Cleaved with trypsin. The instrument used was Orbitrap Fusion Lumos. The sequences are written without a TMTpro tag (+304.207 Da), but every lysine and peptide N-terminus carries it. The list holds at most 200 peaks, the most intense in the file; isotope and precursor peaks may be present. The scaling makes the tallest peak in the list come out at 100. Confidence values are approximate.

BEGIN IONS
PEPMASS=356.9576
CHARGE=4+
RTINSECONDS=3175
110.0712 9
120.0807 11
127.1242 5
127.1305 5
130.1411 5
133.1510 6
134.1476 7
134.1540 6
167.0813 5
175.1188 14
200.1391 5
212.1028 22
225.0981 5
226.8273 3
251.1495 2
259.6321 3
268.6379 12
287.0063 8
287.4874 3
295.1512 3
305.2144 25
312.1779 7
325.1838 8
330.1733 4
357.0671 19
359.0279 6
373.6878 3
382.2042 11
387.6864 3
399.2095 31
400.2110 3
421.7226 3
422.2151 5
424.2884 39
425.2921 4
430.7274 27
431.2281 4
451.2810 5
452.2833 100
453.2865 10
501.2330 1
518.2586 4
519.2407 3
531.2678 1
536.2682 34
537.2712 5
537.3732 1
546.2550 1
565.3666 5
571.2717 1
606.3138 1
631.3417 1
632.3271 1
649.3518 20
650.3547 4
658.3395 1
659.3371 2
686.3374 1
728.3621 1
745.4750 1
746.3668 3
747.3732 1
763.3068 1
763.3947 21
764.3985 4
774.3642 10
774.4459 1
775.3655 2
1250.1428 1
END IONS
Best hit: FLPNLHSHR
Match confidence: 99%
Lower-ranked matches: none
Modifications: only the fixed ones
Elemental formula: C59[13C]7H102N18[15N]2O15
Monoisotopic mass: 1423.8009 Da
Mass error: +0.3 ppm
Intensity explained: 86%
Backbone bonds with an ion: 8 of 8
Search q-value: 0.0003
Measured neutral mass: 1423.801 Da
Peak assignments:
110.0712,imm. H
120.0807,imm. F
127.1242,reporter ion
127.1305,reporter ion
130.1411,reporter ion
133.1510,reporter ion
134.1476,reporter ion
134.1540,reporter ion
175.1188,y_1
212.1028,PN internal
225.0981,HS internal
251.1495,LH internal
259.6321,y_4-H2O^2+
268.6379,y_4^2+
287.4874,y_7^3+
295.1512,y_2-NH3
305.2144,whole tag
312.1779,y_2
325.1838,y_5^2+
373.6878,y_6-NH3^2+
382.2042,y_6^2+
399.2095,y_3
400.2110,y_3 isotope
421.7226,y_7-H2O^2+
422.2151,y_7-NH3^2+
424.2884,a_1
425.2921,a_1 isotope
430.7274,y_7^2+
431.2281,y_7^2+ isotope
452.2833,b_1
453.2865,b_1 isotope
518.2586,y_4-H2O
519.2407,y_4-NH3
536.2682,y_4
537.2712,y_4 isotope
537.3732,a_2
565.3666,b_2
631.3417,y_5-H2O
632.3271,y_5-NH3
649.3518,y_5
650.3547,y_5 isotope
686.3374,PNLHSH internal
746.3668,y_6-NH3
747.3732,y_6-NH3 isotope
763.3947,y_6
764.3985,y_6 isotope